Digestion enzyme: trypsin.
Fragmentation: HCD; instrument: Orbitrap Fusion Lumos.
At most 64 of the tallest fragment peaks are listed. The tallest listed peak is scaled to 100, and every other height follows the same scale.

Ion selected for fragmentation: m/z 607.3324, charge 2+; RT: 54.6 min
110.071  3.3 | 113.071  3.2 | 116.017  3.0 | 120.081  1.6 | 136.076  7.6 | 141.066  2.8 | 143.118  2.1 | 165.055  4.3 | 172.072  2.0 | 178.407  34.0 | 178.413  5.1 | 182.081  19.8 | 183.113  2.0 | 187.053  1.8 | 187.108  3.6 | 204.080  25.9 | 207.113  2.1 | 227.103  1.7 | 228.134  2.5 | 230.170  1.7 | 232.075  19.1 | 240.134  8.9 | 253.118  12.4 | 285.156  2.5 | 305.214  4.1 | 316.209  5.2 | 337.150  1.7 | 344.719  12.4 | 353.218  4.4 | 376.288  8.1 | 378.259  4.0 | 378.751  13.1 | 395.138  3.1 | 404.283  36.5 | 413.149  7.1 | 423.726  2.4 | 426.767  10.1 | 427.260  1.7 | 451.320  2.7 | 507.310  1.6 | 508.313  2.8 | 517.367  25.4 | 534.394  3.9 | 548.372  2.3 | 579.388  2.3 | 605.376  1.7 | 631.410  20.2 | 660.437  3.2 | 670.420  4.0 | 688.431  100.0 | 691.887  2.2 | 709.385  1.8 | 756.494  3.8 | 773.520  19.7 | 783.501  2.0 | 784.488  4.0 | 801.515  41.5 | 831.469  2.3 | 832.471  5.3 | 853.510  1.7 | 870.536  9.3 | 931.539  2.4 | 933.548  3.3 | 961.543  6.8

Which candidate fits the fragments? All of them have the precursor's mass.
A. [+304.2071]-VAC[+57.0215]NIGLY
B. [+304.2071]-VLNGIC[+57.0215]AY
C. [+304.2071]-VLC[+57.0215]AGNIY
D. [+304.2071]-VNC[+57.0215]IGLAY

B

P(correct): 0.99
Fragment ions: 136.076: imm Y, 172.072: internal NG, 182.081: y1, 204.080: internal C[+57.0215]A-CO, 228.134: internal LN, 232.075: internal C[+57.0215]A, 253.118: y2, 285.156: internal LNG, 305.214: cleaved tag, 376.288: a1, 395.138: y3-H2O, 404.283: b1, 413.149: y3, 517.367: b2, 631.410: b3, 660.437: a4, 670.420: b4-H2O, 688.431: b4, 773.520: a5, 783.501: b5-H2O, 784.488: b5-NH3, 801.515: b5, 933.548: a6, 961.543: b6